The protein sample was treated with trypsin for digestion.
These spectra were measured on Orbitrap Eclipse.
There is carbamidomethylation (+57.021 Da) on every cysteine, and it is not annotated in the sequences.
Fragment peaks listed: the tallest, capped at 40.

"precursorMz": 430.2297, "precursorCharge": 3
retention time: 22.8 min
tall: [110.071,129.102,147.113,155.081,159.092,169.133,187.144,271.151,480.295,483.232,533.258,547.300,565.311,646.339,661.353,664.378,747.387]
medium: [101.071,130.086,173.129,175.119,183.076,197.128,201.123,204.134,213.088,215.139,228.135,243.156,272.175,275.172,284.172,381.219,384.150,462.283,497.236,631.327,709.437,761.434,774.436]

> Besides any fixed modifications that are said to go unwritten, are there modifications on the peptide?
No reportable modification.

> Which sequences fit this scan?
QADSLLKEEAGK
Estimated confidence: near certain, 99%
Runners-up: -

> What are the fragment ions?
147.113: y1 | 204.134: y2 | 275.172: y3 | 533.258: y5 | 661.353: y6 | 774.436: y7 | 129.102: y1-H2O | 130.086: y1-NH3 | 183.076: b2-NH3 | 384.150: b4-H2O | 497.236: b5-H2O | 101.071: a1

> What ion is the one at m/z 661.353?
That's y6 at m/z 661.353, in other words the last 6 residues (KEEAGK), charge 1+.

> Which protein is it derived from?
Preprotein translocase subunit Sec66 (TGME49_224960, S8F0K5), residues 229 to 240.

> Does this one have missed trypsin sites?
The enzyme failed to cut after K7, giving a count of 1.

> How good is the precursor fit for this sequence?
The error is +0.2 ppm relative to the theoretical m/z of 430.2296.